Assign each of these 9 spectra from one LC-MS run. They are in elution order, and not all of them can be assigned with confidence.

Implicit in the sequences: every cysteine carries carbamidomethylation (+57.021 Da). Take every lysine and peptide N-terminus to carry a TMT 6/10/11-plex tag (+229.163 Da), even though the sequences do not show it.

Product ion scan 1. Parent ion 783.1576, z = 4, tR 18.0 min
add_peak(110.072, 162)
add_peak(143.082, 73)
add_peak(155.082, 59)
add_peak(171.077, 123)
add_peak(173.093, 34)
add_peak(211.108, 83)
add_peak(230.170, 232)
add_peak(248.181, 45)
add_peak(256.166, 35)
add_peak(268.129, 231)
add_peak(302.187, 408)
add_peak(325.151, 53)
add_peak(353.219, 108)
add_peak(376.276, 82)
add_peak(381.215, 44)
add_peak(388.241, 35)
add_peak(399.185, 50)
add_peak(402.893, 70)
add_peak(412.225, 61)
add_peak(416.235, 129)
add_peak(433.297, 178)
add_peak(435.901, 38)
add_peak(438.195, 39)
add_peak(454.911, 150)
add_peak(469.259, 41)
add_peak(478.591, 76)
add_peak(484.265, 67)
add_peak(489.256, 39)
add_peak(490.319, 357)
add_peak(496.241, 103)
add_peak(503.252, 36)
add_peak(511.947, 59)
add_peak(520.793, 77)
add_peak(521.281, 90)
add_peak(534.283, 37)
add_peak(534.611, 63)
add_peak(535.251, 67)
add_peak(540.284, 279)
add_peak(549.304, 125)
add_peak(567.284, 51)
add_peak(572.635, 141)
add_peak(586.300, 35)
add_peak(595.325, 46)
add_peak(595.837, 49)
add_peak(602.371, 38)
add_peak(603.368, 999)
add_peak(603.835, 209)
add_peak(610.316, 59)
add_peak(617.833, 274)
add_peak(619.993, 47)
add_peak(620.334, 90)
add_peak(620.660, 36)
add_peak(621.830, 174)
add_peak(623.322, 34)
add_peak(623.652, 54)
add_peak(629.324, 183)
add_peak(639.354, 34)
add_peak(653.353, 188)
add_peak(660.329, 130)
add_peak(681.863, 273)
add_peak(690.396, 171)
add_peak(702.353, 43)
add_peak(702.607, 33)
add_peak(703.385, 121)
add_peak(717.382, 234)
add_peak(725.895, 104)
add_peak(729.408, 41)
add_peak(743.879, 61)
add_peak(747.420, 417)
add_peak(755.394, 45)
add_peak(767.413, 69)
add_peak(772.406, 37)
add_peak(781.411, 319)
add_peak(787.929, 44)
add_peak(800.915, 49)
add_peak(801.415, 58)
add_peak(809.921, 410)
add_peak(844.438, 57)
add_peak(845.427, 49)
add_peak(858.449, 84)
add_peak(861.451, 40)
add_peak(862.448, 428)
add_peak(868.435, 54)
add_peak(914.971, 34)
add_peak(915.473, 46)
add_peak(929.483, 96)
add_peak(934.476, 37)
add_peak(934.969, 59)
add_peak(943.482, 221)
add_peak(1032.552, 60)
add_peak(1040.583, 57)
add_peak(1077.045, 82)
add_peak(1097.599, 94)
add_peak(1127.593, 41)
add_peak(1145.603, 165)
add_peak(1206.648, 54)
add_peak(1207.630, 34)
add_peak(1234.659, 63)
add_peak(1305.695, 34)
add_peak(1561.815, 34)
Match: unassigned

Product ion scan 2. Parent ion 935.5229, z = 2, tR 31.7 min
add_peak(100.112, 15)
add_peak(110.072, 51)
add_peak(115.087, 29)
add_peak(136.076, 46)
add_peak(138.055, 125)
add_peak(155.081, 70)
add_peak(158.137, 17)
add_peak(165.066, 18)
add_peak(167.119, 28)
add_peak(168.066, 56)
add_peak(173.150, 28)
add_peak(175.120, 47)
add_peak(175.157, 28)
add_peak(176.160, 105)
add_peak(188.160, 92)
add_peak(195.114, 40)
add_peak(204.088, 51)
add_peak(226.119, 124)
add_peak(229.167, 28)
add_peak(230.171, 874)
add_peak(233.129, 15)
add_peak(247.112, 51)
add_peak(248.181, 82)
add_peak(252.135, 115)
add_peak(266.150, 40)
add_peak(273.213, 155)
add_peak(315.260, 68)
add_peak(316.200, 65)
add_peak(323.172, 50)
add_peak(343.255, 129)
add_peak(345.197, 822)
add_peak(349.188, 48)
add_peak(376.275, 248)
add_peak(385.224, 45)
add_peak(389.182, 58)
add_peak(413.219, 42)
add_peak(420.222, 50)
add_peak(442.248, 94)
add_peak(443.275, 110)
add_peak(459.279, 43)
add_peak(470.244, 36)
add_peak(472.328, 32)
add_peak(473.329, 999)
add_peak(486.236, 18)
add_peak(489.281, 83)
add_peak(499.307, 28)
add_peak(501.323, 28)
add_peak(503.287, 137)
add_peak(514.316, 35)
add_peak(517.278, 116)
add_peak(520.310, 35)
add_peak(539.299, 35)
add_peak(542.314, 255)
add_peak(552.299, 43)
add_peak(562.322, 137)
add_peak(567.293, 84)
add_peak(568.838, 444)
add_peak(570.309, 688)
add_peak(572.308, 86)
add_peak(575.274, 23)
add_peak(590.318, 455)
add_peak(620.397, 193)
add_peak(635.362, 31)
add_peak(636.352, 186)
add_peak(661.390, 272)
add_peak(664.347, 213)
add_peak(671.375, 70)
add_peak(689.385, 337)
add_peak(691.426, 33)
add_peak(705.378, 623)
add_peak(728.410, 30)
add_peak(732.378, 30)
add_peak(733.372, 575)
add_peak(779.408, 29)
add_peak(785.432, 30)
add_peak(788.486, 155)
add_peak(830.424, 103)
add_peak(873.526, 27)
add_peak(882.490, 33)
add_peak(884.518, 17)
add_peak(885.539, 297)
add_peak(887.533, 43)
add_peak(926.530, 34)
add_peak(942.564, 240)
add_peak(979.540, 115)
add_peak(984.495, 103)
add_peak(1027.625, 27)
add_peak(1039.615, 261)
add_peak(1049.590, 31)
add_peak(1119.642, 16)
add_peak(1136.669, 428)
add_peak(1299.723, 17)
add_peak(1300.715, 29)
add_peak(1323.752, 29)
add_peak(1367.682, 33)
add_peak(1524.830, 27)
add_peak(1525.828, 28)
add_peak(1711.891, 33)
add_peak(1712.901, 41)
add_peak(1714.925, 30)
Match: DPQYPPGPPAFPK selected as M+1 0.99
Modified residues: only the fixed ones; Protein match: Titin (TTN, Q8WZ42); Order taken from the database: none
Marked peaks: 376.275 [y1 +K], 473.329 [y2 +P], 620.397 [y3 +F], 691.426 [y4 +A], 788.486 [y5 +P], 885.539 [y6 +P], 443.275 [y6^2], 942.564 [y7 +G], 1039.615 [y8 +P], 520.310 [y8^2], 1136.669 [y9 +P], 568.838 [y9^2], 1299.723 [y10 +Y], 1524.830 [y12 +PQ], 345.197 [b1 +D], 442.248 [b2 +P], 570.309 [b3 +Q], 733.372 [b4 +Y], 830.424 [b5 +P], 984.495 [b7 +PG], 1119.642 [y9-NH3], 552.299 [b3-H2O], 542.314 [a3], 705.378 [a4], 155.081 [PG internal], 167.119 [PP-CO internal], 195.114 [PP internal], 226.119 [PQ internal], 252.135 [PPG internal], 266.150 [PPA internal], 323.172 [GPPA internal], 349.188 [PPGP internal], 389.182 [PQY internal], 413.219 [PPAF internal], 420.222 [PGPPA internal], 486.236 [PQYP internal], 517.278 [PPGPPA internal], 567.293 [PGPPAF internal], 136.076 [immonium Y], 230.171 [intact tag], 1525.828 [y12 iso1]

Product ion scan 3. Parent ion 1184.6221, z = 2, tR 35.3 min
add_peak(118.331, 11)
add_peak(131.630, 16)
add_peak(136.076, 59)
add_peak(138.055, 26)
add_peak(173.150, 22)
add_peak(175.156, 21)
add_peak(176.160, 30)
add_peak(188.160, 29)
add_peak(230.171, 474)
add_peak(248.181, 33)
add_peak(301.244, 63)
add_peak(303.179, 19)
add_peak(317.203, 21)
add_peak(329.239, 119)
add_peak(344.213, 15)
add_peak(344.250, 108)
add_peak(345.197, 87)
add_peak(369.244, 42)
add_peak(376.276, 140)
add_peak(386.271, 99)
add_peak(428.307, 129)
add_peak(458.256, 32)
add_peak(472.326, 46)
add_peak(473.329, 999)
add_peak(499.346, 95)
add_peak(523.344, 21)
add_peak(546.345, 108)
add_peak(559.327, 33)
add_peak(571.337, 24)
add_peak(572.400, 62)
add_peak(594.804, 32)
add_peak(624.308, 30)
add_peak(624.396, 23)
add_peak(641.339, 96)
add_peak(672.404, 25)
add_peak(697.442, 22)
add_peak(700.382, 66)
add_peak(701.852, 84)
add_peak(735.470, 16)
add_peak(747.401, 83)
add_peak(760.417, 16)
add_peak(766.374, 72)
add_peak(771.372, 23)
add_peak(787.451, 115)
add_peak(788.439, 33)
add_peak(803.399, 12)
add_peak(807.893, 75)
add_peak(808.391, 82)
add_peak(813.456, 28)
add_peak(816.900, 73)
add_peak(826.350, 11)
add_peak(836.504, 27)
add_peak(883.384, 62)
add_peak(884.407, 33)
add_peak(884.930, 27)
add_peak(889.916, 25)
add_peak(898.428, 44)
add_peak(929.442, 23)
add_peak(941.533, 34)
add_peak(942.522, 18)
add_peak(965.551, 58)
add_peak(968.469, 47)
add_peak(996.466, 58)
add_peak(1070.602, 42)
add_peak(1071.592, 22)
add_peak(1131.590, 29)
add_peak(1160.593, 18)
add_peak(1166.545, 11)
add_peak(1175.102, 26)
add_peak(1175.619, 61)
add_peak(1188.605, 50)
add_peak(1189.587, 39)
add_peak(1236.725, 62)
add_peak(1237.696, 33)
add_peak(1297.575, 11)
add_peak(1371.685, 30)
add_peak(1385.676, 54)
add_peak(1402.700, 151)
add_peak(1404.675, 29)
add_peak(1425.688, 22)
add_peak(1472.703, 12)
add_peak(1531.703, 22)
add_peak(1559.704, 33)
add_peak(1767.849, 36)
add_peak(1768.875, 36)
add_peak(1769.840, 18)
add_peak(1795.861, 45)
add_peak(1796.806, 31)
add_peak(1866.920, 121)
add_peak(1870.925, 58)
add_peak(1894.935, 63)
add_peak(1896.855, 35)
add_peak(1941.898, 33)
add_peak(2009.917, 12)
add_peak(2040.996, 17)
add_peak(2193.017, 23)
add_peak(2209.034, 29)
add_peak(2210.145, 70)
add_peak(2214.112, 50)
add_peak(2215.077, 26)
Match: NNIEIQPTSN(+0.98)CEITFK selected as M+1 0.30 / NNIEIQ(+0.98)PTSNCEITFK selected as M+1 0.20 / NNIEIQPTSNCEITFK selected as M+2 0.20
Marked peaks (top candidate): 376.276 [y1 +K], 523.344 [y2 +F], 624.396 [y3 +T], 344.213 [b1 +N], 458.256 [b2 +N], 571.337 [b3 +I], 700.382 [b4 +E], 941.533 [b6 +IQ], 1175.102 [p-H2O^2], 230.171 [intact tag]

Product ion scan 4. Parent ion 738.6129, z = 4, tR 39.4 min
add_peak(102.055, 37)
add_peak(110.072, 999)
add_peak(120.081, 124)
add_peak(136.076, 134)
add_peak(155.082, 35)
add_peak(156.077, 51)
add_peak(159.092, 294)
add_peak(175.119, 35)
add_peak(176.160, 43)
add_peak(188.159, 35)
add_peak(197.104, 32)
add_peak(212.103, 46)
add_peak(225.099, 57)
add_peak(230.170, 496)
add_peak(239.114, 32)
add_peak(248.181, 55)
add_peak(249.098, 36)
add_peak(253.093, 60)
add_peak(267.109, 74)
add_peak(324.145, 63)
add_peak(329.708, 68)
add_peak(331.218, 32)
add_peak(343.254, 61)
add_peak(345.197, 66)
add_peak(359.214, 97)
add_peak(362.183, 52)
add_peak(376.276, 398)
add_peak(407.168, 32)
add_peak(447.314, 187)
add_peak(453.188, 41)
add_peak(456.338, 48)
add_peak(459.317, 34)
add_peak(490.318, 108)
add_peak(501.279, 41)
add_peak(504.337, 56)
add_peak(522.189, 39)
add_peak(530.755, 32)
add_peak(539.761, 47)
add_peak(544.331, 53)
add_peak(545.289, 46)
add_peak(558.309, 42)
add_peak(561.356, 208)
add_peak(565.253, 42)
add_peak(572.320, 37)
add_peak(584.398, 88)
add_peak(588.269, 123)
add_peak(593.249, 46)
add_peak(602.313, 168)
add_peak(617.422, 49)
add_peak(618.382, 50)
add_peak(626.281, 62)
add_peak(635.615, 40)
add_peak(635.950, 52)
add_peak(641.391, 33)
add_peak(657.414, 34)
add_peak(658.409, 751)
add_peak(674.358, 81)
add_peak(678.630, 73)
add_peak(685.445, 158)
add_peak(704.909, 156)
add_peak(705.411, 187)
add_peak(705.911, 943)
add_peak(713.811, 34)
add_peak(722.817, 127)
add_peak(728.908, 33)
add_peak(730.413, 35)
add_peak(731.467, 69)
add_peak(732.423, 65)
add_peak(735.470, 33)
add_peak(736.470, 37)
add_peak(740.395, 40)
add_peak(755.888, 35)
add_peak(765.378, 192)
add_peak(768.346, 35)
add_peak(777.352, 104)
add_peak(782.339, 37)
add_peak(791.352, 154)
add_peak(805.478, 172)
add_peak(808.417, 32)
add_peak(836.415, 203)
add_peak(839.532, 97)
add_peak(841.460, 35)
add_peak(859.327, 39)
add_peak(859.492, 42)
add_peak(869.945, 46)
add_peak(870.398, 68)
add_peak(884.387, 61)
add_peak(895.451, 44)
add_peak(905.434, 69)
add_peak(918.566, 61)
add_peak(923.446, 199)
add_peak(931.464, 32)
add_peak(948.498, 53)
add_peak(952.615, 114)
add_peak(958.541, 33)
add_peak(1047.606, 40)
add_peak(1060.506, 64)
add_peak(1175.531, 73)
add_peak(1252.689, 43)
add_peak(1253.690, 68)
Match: EWGYASHN(+0.98)GPDHWHELFPNAK 0.99
Modified residues: deamidation on N8; Protein match: Carbonic anhydrase 3 (CA3, P07451); Order taken from the database: G9-D11
Marked peaks: 376.276 [y1 +K], 447.314 [y2 +A], 561.356 [y3 +N], 658.409 [y4 +P], 329.708 [y4^2], 805.478 [y5 +F], 918.566 [y6 +L], 1047.606 [y7 +E], 359.214 [b1 +E], 545.289 [b2 +W], 602.313 [b3 +G], 765.378 [b4 +Y], 836.415 [b5 +A], 923.446 [b6 +S], 1060.506 [b7 +H], 530.755 [b7^2], 1175.531 [b8 +N(+0.98)], 588.269 [b8^2], 722.817 [b11^2 +GPD], 791.352 [b12^2 +H], 884.387 [b13^2 +W], 635.615 [b14^3 +H], 678.630 [b15^3 +E], 544.331 [y3-NH3], 905.434 [b6-H2O], 713.811 [b11-H2O^2], 782.339 [b12-H2O^2], 331.218 [a1], 808.417 [a5], 895.451 [a6], 155.082 [GP internal], 197.104 [SH-CO internal], 212.103 [PN internal], 225.099 [SH internal], 239.114 [HE-CO internal], 249.098 [HE-H2O internal], 253.093 [HN(+0.98) internal], 267.109 [HE internal], 324.145 [HW internal], 407.168 [HN(+0.98)GP internal], 453.188 [WHE internal], 102.055 [immonium E], 110.072 [immonium H], 120.081 [immonium F], 136.076 [immonium Y], 159.092 [immonium W], 230.170 [intact tag], 635.950 [b14^3 iso1]

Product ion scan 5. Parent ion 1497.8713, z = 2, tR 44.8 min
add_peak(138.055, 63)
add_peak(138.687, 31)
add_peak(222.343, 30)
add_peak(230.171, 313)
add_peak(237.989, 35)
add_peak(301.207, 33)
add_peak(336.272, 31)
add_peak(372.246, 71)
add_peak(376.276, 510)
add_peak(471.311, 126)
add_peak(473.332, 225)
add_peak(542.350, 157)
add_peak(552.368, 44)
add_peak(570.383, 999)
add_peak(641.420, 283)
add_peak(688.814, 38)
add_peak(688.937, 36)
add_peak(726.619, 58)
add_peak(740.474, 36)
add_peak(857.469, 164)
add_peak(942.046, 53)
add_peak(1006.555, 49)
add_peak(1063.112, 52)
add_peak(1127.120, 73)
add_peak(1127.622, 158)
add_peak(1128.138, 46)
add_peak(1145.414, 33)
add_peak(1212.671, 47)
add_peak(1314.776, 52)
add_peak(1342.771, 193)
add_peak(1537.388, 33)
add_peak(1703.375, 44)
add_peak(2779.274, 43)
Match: AAVAWEAGKPLSIEEIEVAPPK selected as M+2 0.99
Modified residues: only the fixed ones; Protein match: Alcohol dehydrogenase class-3 (ADH5, P11766); Order taken from the database: W5-E6, A7-K9, P10-E17
Marked peaks: 376.276 [y1 +K], 473.332 [y2 +P], 570.383 [y3 +P], 641.420 [y4 +A], 740.474 [y5 +V], 301.207 [b1 +A], 372.246 [b2 +A], 471.311 [b3 +V], 542.350 [b4 +A], 857.469 [b6 +WE], 1342.771 [b9 +AGK], 1127.120 [b17^2], 552.368 [y3-H2O], 230.171 [intact tag], 1127.622 [b17^2 iso1]

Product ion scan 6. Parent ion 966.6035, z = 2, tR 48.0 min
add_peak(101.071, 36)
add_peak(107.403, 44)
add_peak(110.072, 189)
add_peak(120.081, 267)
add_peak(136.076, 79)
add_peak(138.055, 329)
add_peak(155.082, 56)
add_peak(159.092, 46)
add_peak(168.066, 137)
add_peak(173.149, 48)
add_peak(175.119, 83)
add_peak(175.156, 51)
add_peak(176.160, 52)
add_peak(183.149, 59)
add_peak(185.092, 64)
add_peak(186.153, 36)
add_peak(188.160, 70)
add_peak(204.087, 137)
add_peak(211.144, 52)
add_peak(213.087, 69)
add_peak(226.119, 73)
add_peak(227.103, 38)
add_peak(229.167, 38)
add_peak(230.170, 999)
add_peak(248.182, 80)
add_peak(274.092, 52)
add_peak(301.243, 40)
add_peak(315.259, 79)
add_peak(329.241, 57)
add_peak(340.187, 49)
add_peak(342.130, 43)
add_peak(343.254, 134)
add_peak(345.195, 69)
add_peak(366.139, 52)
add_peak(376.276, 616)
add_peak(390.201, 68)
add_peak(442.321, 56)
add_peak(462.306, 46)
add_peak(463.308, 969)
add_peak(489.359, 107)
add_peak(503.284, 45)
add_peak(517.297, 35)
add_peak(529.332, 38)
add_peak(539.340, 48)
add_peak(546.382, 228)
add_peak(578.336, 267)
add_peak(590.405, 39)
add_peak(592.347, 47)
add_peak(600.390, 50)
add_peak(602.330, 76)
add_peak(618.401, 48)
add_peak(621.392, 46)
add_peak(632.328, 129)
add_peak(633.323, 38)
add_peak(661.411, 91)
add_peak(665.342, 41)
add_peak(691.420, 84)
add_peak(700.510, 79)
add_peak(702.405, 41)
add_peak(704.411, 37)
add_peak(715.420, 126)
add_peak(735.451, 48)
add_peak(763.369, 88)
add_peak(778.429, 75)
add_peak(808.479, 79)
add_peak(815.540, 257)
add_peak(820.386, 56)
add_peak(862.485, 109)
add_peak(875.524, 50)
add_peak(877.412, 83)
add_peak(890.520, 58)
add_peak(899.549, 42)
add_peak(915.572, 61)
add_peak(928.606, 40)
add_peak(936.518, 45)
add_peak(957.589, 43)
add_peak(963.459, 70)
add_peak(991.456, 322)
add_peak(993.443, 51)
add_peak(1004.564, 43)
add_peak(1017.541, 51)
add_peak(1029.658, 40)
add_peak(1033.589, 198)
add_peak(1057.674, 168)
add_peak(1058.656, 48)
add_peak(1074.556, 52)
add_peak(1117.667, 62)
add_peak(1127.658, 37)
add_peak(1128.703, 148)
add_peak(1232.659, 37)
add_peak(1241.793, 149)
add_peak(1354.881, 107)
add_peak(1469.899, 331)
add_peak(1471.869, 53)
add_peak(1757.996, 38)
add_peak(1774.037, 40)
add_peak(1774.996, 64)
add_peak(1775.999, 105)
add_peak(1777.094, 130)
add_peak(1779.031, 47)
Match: LKDLEALLN(+0.98)SK 0.99
Modified residues: deamidation on N9; Protein match: Prelamin-A/C (LMNA, P02545); Order taken from the database: L4-E5
Marked peaks: 376.276 [y1 +K], 463.308 [y2 +S], 578.336 [y3 +N(+0.98)], 691.420 [y4 +L], 1117.667 [y8], 343.254 [b1 +L], 700.510 [b2 +K], 815.540 [b3 +D], 1057.674 [b5 +LE], 529.332 [b5^2], 1128.703 [b6 +A], 1241.793 [b7 +L], 621.392 [b7^2], 1354.881 [b8 +L], 1469.899 [b9 +N(+0.98)], 735.451 [b9^2], 315.259 [a1], 957.589 [p-H2O^2], 715.420 [KDLE internal], 230.170 [intact tag]

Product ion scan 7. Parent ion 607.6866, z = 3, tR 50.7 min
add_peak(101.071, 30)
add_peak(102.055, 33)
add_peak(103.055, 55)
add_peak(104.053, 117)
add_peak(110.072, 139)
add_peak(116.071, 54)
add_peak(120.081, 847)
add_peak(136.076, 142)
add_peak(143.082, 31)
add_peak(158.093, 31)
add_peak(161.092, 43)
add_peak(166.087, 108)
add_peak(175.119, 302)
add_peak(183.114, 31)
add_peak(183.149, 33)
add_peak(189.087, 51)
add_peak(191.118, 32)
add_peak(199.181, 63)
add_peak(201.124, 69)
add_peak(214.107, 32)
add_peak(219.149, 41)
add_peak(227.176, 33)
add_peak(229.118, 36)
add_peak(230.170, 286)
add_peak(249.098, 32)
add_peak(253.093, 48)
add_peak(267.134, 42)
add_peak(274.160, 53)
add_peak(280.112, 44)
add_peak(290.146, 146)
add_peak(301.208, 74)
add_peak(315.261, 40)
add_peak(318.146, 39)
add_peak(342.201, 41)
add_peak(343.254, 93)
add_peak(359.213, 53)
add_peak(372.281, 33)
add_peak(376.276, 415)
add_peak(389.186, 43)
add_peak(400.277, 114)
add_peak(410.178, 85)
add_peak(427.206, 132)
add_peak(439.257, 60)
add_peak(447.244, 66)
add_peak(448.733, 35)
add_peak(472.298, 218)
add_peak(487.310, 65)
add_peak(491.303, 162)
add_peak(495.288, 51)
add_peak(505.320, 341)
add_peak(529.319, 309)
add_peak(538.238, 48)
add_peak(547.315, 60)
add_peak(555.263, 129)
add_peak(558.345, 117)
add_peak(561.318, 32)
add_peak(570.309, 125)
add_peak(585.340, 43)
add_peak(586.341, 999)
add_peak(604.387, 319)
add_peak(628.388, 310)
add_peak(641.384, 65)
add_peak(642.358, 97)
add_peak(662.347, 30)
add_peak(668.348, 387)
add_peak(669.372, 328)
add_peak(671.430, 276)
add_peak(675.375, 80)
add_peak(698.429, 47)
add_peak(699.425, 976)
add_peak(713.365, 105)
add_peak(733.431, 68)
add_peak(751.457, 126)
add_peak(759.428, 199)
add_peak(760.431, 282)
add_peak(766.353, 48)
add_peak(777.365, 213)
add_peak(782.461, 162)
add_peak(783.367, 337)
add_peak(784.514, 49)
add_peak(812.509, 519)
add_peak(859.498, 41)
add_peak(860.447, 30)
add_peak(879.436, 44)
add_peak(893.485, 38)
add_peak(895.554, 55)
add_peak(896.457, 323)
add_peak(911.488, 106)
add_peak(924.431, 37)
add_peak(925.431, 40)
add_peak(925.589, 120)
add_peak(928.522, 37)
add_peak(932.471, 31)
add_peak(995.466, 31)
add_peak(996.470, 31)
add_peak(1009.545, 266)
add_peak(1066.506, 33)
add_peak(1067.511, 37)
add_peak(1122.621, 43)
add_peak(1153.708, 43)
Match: LENLLLLDLQHN(+0.98)R 0.99
Modified residues: deamidation on N12; Protein match: Prolargin (PRELP, P51888); Order taken from the database: none
Marked peaks: 175.119 [y1 +R], 290.146 [y2 +N(+0.98)], 427.206 [y3 +H], 214.107 [y3^2], 555.263 [y4 +Q], 668.348 [y5 +L], 783.367 [y6 +D], 896.457 [y7 +L], 448.733 [y7^2], 1009.545 [y8 +L], 1122.621 [y9 +L], 675.375 [y11^2 +NL], 343.254 [b1 +L], 472.298 [b2 +E], 586.341 [b3 +N], 699.425 [b4 +L], 812.509 [b5 +L], 925.589 [b6 +L], 1153.708 [b8 +LD], 158.093 [y1-NH3], 410.178 [y3-NH3], 538.238 [y4-NH3], 766.353 [y6-NH3], 879.436 [y7-NH3], 315.261 [a1], 558.345 [a3], 671.430 [a4], 784.514 [a5], 199.181 [LL-CO internal], 201.124 [LD-CO internal], 227.176 [LL internal], 229.118 [LD internal], 253.093 [HN(+0.98) internal], 342.201 [LLD internal], 101.071 [immonium Q], 102.055 [immonium E], 110.072 [immonium H], 230.170 [intact tag]

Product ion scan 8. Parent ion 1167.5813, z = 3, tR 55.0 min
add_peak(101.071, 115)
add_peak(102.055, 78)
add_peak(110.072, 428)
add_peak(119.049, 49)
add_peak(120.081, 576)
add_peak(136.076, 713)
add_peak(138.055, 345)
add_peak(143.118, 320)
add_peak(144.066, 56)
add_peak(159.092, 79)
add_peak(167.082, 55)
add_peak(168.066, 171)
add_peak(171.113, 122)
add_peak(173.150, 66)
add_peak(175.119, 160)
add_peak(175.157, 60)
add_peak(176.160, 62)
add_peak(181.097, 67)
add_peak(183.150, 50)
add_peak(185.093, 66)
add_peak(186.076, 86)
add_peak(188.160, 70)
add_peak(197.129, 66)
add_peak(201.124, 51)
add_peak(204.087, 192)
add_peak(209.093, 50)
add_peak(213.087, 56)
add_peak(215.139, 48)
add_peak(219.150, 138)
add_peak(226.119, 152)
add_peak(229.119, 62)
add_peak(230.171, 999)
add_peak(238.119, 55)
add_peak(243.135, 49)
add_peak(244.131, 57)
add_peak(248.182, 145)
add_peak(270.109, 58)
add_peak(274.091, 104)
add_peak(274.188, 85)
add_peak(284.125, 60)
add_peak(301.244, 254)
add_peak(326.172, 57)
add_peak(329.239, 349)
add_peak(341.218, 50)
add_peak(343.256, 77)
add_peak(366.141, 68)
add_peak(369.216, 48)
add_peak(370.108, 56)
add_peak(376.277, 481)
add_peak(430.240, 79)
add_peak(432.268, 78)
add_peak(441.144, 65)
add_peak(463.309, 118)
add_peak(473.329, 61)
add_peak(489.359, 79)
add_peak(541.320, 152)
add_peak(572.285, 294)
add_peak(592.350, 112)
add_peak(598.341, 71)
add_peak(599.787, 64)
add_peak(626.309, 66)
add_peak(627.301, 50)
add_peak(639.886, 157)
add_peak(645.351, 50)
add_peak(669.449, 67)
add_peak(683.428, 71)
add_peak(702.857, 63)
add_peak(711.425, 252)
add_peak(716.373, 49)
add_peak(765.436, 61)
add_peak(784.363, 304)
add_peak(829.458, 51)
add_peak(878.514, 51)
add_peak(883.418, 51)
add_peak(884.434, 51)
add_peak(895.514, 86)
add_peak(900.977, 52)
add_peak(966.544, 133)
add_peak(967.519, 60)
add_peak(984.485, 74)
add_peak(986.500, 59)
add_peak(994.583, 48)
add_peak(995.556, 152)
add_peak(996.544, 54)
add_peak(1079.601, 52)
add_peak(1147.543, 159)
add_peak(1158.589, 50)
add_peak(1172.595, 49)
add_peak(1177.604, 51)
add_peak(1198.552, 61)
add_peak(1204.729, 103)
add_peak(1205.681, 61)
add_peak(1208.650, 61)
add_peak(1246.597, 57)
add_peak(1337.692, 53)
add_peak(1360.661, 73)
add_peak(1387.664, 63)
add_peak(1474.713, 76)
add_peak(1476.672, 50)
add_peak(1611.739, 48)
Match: VPDGLPSALEQLYM(+15.99)EHNNVYTVPDSYFR selected as M+1 0.98
Modified residues: oxidation on M14; Protein match: Fibromodulin (FMOD, Q06828); Order taken from the database: P2-D3, P6-S7, L9-E10, Q11-E15, P23-D24, S25-F27
Marked peaks: 175.119 [y1 +R], 572.285 [y4 +SYF], 784.363 [y6 +PD], 883.418 [y7 +V], 984.485 [y8 +T], 1147.543 [y9 +Y], 1246.597 [y10 +V], 1360.661 [y11 +N], 1474.713 [y12 +N], 1611.739 [y13 +H], 329.239 [b1 +V], 541.320 [b3 +PD], 598.341 [b4 +G], 711.425 [b5 +L], 895.514 [b7 +PS], 966.544 [b8 +A], 1208.650 [b10 +LE], 301.244 [a1], 683.428 [a5], 270.109 [PDG internal], 369.216 [LPSA internal], 101.071 [immonium Q], 102.055 [immonium E], 110.072 [immonium H], 120.081 [immonium F], 136.076 [immonium Y], 230.171 [intact tag]

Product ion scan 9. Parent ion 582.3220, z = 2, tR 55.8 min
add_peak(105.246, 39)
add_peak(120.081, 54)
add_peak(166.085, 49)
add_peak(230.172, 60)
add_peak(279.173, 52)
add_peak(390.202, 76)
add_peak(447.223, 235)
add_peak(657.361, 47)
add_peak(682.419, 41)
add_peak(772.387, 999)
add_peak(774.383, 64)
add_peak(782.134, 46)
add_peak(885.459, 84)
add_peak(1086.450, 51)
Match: CGPIDLLF 0.99
Modified residues: only the fixed ones; Protein match: Collagen alpha-1(VI) chain (COL6A1, P12109); Order taken from the database: P3-I4
Marked peaks: 166.085 [y1 +F], 279.173 [y2 +L], 390.202 [b1 +C], 447.223 [b2 +G], 657.361 [b4 +PI], 772.387 [b5 +D], 120.081 [immonium F], 230.172 [intact tag]

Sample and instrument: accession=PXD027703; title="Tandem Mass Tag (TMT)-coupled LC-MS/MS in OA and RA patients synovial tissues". Sample origin: Homo sapiens. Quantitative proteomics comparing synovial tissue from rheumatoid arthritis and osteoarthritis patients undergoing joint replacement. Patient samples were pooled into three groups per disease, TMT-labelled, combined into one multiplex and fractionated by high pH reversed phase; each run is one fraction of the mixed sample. Experimental condition: run type: fraction series; material: synovial tissue; mixed groups: rheumatoid arthritis pools and osteoarthritis pools; extract: high pH reversed-phase peptide fraction. Enzyme used for proteolysis: trypsin. Instrument: Q Exactive; fragmentation: HCD.